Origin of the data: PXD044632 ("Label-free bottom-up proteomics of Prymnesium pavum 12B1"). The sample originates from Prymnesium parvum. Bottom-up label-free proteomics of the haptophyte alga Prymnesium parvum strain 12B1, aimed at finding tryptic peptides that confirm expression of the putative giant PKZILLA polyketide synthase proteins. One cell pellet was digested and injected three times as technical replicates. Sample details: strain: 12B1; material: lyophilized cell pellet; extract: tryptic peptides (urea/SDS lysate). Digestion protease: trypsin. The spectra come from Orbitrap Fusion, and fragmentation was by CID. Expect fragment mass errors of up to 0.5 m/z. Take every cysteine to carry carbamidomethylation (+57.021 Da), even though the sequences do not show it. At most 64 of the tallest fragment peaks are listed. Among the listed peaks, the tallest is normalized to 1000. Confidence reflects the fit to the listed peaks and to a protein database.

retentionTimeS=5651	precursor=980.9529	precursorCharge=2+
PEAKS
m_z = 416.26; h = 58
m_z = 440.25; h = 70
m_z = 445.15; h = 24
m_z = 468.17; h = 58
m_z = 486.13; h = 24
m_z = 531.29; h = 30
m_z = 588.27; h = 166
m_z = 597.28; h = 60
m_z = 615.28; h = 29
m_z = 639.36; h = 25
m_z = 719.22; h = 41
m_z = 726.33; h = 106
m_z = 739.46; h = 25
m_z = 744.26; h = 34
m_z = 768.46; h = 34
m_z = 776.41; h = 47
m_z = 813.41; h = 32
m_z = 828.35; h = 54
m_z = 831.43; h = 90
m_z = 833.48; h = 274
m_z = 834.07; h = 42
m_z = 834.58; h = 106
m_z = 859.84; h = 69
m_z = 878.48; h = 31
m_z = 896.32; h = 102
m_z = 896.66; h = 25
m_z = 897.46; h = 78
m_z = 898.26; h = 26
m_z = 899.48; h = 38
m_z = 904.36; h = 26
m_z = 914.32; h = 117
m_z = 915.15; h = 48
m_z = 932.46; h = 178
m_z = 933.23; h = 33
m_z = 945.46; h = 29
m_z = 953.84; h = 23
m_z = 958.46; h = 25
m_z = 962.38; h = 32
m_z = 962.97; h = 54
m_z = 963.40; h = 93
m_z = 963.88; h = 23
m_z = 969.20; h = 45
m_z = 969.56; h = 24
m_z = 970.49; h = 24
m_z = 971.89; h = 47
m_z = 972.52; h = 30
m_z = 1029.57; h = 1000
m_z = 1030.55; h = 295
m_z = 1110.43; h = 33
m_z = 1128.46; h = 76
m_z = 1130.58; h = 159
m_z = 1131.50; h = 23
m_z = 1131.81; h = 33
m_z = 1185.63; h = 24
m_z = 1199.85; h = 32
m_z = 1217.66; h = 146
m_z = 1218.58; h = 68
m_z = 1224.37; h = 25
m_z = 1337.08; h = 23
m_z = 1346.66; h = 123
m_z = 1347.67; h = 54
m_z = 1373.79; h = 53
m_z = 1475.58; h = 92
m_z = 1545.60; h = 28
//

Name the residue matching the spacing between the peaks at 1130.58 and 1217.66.
Spacing 87.08 -> serine (S), residue mass 87.03.

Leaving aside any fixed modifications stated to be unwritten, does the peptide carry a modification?
No modifications to list.

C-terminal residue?
Arginine, R.

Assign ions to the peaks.
416.26 -> y4 | 531.29 -> y5 +D | 588.27 -> y6 +G | 776.41 -> y8 +GM | 833.48 -> y9 +G | 1029.57 -> y11 +PV | 1130.58 -> y12 +T | 1217.66 -> y13 +S | 1346.66 -> y14 +E | 1475.58 -> y15 +E | 486.13 -> b4 | 615.28 -> b5 +E | 744.26 -> b6 +E | 1128.46 -> b10 | 1185.63 -> b11 +G | 1545.60 -> b15 | 468.17 -> b4-H2O | 597.28 -> b5-H2O | 726.33 -> b6-H2O | 813.41 -> b7-H2O | 914.32 -> b8-H2O | 1110.43 -> b10-H2O | 904.36 -> a8 | 831.43 -> b7 or y16(2+) | 932.46 -> b8 or y10 | 915.15 -> b8-H2O M+1 | 1030.55 -> y11 M+1 | 1131.50 -> y12 M+1 | 1218.58 -> y13 M+1 | 1347.67 -> y14 M+1

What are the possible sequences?
ELGWEESTPVGGMGDGLAR, 99%

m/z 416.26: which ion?
Identity of m/z 416.26: y4 - the last 4 residues (GLAR), charge 1+.

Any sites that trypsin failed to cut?
No site was missed.